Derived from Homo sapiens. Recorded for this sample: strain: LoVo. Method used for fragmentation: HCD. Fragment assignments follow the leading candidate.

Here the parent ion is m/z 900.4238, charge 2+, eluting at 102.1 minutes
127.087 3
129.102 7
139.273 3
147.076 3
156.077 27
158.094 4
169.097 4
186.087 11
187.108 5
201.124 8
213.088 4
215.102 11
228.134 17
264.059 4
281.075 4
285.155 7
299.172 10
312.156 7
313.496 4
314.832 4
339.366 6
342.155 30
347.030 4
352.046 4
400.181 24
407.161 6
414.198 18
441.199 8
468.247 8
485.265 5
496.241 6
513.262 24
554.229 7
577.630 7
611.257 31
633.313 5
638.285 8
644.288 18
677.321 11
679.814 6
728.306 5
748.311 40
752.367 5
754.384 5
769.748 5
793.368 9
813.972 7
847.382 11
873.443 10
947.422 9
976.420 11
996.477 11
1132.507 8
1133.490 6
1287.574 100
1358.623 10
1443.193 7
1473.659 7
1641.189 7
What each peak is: 156.077 -> y1, 342.155 -> y2, 554.229 -> y4, 611.257 -> y5, 748.311 -> y6, 847.382 -> y7, 976.420 -> y8, 1287.574 -> y11, 644.288 -> y11++, 1358.623 -> y12, 679.814 -> y12++, 793.368 -> y14++, 215.102 -> b2, 513.262 -> b5, 728.306 -> y13-NH3++, 496.241 -> b5-NH3, 187.108 -> a2, 158.094 -> int. NA-CO, 169.097 -> int. AP, 186.087 -> int. NA, 213.088 -> int. PD, 228.134 -> int. IN, 299.172 -> int. INA, 312.156 -> int. PDV, 414.198 -> int. DINA, 441.199 -> int. PDVE, 677.321 -> int. PDVEVH
Proposed peptide: VDINAPDVEVHGPDWH
Reliability: 99%
Modified residues: none
Formula: C80H114N22O26
Precursor error: +3.1 ppm
Bond coverage: 10 of 15
Taxon: Homo sapiens
Precursor neutral mass: 1798.833 Da
Residues the ladder does not order: V1-D2, I3-N4, P6-V8, P13-D14